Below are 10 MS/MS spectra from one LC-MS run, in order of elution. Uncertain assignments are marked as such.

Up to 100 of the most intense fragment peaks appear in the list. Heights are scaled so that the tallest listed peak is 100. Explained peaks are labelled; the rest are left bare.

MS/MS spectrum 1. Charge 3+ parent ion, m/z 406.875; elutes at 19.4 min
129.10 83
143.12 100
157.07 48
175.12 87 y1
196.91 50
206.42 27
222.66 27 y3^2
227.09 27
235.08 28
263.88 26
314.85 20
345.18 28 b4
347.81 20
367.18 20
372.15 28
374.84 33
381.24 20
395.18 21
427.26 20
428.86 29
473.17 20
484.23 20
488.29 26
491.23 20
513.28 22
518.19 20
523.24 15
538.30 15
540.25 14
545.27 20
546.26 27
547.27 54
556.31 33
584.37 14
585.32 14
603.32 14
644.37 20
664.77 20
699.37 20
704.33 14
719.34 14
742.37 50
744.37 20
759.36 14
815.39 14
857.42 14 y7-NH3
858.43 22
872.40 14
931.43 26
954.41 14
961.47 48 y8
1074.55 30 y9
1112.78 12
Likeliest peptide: SGISDDAEIRR
P(correct): 40%
Also possible: none of these - 60%

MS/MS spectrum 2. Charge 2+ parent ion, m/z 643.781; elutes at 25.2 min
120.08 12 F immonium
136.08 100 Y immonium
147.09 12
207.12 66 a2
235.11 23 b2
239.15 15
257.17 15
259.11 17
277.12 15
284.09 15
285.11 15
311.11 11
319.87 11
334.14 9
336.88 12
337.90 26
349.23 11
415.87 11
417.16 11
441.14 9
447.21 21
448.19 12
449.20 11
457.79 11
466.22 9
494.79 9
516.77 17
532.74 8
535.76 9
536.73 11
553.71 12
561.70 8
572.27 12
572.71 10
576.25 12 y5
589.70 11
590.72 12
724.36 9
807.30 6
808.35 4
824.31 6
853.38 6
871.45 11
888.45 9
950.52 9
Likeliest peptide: AYAEEFEGDQK
P(correct): 25%
Also possible: none of these - 75%

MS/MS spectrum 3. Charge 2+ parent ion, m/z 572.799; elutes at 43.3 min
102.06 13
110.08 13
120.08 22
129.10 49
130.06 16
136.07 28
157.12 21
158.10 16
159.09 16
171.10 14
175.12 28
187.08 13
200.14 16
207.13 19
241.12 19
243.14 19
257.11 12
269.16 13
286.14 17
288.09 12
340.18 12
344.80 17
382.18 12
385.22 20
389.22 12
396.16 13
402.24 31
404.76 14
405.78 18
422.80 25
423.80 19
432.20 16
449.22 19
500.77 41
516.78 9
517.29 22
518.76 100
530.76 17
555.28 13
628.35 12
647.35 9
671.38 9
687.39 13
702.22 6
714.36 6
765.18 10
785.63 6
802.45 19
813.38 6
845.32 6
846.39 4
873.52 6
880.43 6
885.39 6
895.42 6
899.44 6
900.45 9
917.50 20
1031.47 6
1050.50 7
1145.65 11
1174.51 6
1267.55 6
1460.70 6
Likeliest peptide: unidentified

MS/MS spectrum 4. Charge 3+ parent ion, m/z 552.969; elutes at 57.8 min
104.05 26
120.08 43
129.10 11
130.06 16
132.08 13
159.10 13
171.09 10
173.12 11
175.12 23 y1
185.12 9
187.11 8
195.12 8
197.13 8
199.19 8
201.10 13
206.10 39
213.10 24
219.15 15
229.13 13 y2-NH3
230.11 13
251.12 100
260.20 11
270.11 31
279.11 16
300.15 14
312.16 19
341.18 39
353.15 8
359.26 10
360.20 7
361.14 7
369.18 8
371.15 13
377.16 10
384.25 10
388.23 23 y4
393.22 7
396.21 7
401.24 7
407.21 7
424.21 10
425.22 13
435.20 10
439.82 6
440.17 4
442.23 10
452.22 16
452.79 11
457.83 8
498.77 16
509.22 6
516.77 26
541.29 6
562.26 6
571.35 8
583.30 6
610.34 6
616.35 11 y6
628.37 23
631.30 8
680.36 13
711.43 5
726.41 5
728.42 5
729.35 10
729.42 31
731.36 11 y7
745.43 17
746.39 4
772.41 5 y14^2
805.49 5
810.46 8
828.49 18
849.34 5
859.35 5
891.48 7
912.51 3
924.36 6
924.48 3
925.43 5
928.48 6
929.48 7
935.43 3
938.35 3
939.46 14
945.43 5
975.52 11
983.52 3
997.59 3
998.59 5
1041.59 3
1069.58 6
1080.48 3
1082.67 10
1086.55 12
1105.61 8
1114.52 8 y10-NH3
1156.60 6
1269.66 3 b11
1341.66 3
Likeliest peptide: ISVLIREDDLDAAAR
P(correct): 25%
Also possible: none of these - 75%

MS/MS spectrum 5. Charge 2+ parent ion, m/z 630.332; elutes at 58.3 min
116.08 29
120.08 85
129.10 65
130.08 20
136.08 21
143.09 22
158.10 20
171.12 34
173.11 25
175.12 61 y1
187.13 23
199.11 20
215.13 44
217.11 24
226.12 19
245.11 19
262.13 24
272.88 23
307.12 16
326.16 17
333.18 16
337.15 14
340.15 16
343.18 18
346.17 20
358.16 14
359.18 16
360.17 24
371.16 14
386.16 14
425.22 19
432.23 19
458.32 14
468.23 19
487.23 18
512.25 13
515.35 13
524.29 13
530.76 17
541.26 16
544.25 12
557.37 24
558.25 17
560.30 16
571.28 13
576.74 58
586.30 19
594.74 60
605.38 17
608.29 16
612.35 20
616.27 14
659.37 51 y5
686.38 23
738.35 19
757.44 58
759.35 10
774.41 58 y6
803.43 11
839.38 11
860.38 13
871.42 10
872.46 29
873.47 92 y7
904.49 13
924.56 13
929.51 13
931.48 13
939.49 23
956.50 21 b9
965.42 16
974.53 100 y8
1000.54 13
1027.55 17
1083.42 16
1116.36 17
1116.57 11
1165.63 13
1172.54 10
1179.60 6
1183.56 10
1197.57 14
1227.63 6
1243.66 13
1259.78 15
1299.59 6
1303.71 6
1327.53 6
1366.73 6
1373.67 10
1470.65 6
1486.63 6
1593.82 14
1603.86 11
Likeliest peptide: STPTVDEILER
P(correct): 75%
Also possible: none of these - 25%

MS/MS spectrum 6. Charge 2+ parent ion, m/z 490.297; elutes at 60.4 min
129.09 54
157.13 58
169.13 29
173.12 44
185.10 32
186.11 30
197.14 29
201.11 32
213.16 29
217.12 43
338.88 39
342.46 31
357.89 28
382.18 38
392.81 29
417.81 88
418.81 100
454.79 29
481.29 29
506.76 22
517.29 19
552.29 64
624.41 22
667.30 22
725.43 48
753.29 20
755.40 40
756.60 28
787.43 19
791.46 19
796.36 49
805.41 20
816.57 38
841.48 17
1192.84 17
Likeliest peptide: unassigned

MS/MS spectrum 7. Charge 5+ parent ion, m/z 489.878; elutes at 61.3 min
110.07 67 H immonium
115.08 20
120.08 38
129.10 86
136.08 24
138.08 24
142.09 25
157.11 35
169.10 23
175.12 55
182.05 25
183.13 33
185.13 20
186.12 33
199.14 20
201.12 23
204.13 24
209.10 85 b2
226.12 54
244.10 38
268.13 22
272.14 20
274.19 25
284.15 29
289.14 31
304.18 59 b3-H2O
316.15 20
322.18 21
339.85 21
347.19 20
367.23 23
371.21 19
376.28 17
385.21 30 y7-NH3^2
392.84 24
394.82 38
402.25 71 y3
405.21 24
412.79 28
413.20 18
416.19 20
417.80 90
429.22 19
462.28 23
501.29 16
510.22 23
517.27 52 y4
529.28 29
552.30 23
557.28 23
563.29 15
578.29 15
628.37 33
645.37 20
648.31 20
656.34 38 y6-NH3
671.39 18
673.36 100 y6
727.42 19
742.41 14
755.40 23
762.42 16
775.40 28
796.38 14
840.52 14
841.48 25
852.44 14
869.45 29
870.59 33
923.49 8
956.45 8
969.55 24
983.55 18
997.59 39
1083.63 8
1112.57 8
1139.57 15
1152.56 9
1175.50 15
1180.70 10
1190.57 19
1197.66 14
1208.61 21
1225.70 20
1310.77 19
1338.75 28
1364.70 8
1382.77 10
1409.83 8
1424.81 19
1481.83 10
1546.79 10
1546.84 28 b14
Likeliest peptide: HAILDKNVVVRDGELIGVDQVR
P(correct): 60%
Also possible: none of these - 40%

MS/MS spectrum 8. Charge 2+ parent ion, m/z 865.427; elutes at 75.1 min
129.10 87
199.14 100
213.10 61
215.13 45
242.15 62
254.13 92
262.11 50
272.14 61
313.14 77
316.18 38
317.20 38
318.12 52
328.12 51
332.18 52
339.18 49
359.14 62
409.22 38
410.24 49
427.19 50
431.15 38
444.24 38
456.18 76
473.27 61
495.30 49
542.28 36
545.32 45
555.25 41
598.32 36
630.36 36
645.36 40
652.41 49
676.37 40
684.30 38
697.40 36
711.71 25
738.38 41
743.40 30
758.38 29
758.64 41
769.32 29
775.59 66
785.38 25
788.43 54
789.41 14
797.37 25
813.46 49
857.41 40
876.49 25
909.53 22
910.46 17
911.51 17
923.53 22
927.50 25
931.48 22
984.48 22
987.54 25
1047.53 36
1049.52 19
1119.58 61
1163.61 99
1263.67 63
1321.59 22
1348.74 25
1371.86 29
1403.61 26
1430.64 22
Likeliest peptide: unassigned

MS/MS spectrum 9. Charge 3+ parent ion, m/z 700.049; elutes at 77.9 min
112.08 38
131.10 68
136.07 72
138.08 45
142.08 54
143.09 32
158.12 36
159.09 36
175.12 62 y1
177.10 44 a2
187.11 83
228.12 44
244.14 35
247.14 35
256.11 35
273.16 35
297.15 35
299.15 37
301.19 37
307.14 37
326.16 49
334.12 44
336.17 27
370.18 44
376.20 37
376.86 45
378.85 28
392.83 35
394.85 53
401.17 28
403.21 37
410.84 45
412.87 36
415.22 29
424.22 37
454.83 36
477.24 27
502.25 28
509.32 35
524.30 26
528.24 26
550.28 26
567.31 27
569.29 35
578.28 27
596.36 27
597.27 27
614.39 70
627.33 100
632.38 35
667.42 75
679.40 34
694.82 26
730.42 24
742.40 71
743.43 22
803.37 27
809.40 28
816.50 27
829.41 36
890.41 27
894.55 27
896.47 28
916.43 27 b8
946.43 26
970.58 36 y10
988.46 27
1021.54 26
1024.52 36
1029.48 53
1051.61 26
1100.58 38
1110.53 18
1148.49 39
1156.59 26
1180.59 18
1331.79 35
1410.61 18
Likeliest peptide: GFDDPDRIIVVEGAGGLLVR
P(correct): 75%
Also possible: none of these - 25%

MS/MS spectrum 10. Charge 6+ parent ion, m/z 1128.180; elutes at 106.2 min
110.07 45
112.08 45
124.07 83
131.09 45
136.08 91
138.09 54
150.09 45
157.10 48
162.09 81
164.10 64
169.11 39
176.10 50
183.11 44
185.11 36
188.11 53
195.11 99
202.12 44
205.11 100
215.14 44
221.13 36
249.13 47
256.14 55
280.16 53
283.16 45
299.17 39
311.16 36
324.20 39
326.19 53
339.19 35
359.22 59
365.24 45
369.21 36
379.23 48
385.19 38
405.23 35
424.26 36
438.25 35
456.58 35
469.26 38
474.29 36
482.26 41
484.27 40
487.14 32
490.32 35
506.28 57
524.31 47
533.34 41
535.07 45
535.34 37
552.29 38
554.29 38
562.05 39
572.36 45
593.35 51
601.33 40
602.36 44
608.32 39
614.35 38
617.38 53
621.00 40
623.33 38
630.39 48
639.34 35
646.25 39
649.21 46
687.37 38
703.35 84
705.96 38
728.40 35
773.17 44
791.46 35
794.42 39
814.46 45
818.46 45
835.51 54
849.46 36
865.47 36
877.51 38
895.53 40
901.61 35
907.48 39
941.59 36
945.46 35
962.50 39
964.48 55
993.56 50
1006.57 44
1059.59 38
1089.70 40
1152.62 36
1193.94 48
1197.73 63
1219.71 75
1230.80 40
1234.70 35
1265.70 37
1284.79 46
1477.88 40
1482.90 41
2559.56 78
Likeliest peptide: none found

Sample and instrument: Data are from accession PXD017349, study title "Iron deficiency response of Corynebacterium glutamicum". Species sampled: Corynebacterium glutamicum ATCC 13032. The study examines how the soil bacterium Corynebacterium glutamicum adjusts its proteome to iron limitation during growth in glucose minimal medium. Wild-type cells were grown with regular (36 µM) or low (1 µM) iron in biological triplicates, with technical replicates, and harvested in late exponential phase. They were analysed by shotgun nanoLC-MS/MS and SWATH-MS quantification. Recorded for this sample: strain: ATCC 13032; genotype: wild type; material: cells; medium: glucose minimal medium; time: late exponential phase; treatment: regular iron; dose: 36 µM iron. The protease used was trypsin. Instrument: TripleTOF 6600.